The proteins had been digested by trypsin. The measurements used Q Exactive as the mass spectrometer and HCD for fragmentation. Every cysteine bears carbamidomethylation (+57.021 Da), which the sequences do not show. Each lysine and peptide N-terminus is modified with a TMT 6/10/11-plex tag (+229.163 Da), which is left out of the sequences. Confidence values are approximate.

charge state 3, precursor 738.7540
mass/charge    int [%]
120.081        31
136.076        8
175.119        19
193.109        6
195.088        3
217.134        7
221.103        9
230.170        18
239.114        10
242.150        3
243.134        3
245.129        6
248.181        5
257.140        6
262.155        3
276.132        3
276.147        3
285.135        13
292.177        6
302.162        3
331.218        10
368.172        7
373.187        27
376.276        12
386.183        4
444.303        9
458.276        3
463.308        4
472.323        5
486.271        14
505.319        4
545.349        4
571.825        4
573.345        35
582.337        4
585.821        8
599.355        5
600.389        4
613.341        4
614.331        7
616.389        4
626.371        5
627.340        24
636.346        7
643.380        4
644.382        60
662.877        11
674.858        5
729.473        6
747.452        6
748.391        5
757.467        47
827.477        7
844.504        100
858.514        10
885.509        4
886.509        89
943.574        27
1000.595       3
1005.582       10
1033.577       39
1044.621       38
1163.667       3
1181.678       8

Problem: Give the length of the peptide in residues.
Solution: A total of 17 residues.

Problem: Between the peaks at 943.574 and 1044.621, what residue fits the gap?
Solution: Subtraction gives 101.047, which matches the residue mass of threonine (T) (101.048).

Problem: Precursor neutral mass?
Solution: Applying (m/z − 1.00728) × 3 yields 2213.240 Da.

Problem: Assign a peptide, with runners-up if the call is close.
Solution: TLQ[Deamidated]ALEFHTVPFQLLAR (confidence 99%)

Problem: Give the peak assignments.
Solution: y1 +R at 175.119, y4 +LLA at 472.323, y5 +Q at 600.389, y6 +F at 747.452, y7 +P at 844.504, y8 +V at 943.574, y9 +T at 1044.621, y10 +H at 1181.678, b1 +T at 331.218, b2 +L at 444.303, b3 +Q[Deamidated] at 573.345, b4 +A at 644.382, b5 +L at 757.467, b6 +E at 886.509, b7 +F at 1033.577, b8^2 +H at 585.821, b9^2 +T at 636.346, y7-17 at 827.477, y10-18 at 1163.667, y10-18^2 at 582.337, b4-18 at 626.371, b9-18^2 at 627.340, a3 at 545.349, a4 at 616.389, a5 at 729.473, a6 at 858.514, a7 at 1005.582, internal PF-28 at 217.134, internal HT-18 at 221.103, internal HT at 239.114, internal QL at 242.150, internal LQ[Deamidated] at 243.134, internal PF at 245.129, internal FH-28 at 257.140, internal FQ at 276.132, internal FH at 285.135, internal FHT-18 at 368.172, internal PFQ at 373.187, internal FHT at 386.183, internal PFQL at 486.271, internal PFQLL at 599.355, Imm-F at 120.081, whole tag at 230.170